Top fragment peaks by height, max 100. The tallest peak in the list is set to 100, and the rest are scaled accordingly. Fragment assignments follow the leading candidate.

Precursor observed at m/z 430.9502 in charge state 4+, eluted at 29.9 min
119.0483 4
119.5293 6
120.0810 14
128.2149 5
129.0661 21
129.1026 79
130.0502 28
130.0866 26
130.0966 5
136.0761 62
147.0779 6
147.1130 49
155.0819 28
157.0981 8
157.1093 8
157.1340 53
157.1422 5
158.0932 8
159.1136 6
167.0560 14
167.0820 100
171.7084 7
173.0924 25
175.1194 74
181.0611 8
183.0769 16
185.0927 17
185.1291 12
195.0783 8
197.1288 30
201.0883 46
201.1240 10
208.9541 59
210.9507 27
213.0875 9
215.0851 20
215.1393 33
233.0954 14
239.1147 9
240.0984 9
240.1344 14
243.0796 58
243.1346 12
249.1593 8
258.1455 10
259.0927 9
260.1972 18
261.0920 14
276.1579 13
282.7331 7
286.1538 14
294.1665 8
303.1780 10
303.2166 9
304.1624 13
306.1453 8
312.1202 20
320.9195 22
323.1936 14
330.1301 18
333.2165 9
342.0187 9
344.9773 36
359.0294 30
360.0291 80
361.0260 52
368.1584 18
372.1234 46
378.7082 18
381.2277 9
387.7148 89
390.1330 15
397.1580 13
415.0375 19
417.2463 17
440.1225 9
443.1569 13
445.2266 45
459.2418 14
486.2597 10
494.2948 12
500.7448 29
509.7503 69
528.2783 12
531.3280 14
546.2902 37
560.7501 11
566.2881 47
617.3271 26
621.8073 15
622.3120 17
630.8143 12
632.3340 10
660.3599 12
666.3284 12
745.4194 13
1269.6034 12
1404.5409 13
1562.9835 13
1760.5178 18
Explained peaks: 175.1194 is y1 +R, 303.1780 is y2 +Q, 323.1936 is y4++ +RK(+58.01), 387.7148 is y5++ +E, 445.2266 is y6++ +D, 509.7503 is y7++ +E, 566.2881 is y8++ +L, 630.8143 is y9++ +E, 666.3284 is y10++ +A, 261.0920 is b2 +EM, 390.1330 is b3 +E, 157.1093 is y1-H2O, 158.0932 is y1-NH3, 286.1538 is y2-NH3, 378.7082 is y5-H2O++, 500.7448 is y7-H2O++, 621.8073 is y9-H2O++, 243.0796 is b2-H2O, 372.1234 is b3-H2O, 443.1569 is b4-H2O, 233.0954 is a2, 312.1202 is internal-EAE-H2O, 330.1301 is internal-EAE, 622.3120 is y9-H2O++ isotope
First choice: EMEAELEDERK(+58.01)QR [75%]
Neutral mass: 1719.772 Da

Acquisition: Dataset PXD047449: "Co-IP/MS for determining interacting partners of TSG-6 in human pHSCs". Sample: Homo sapiens. Sample details: material: primary hepatic stellate cells; treatment: vehicle (PBS); time: 1 h; extract: anti-His tag co-immunoprecipitation. Proteins were digested with trypsin. The fragmentation method was HCD, and the measurements were made on Orbitrap Fusion.